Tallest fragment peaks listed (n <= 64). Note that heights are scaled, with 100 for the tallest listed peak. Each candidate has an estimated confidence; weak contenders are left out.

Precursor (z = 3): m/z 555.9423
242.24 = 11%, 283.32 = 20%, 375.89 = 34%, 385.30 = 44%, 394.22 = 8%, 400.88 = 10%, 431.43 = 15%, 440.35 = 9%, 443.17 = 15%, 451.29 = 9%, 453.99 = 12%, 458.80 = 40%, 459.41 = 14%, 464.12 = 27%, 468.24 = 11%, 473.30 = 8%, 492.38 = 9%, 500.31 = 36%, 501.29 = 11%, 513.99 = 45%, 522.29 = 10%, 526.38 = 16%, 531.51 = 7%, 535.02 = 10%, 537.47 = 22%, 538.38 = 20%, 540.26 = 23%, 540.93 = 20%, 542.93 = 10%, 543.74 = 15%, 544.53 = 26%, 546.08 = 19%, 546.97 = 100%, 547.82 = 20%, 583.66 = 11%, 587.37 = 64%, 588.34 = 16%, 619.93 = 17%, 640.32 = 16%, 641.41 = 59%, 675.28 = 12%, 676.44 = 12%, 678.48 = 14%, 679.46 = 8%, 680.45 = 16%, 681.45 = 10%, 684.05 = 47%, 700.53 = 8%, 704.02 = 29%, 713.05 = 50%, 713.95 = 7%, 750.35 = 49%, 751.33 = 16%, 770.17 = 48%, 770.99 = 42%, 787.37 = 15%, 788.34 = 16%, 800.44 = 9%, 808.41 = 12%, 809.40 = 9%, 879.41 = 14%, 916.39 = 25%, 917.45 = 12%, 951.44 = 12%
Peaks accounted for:
385.30 y3
500.31 y4
587.37 y5
750.35 y6
375.89 y6^2+
879.41 y7
440.35 y7^2+
513.99 y8^2+
713.05 y12^2+
242.24 b2
640.32 b6
787.37 b7
394.22 b7^2+
916.39 b8
458.80 b8^2+
641.41 b11^2+
531.51 b9-H2O^2+
540.26 b9^2+ or y9-H2O^2+
501.29 y4 isotope
588.34 y5 isotope
751.33 y6 isotope
917.45 b8 isotope
Possible sequences:
1) LKPDDAFEYSDPIR 99%
Mods: none
Theoretical neutral mass: 1664.8046 Da
Precursor error: +0.3 ppm
Share of listed intensity explained: 44%
Bond coverage: 7 of 13
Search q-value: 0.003
Protein: Histidine kinase/HSP90-like ATPase domain-containing protein (KP509_31G021500, A0A8T2QW36)
Location: 287-300
Organism: Ceratopteris richardii
Cleavage: one end was not made by the enzyme

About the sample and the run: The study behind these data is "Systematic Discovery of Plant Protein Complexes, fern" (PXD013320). Species sampled: Ceratopteris richardii. Conditions of this sample: run type: fraction series; material: frond extract; extract: native extract, size exclusion chromatography. Digestion: trypsin. The instrument used was Orbitrap Fusion. Expect fragment mass errors of up to 0.5 m/z.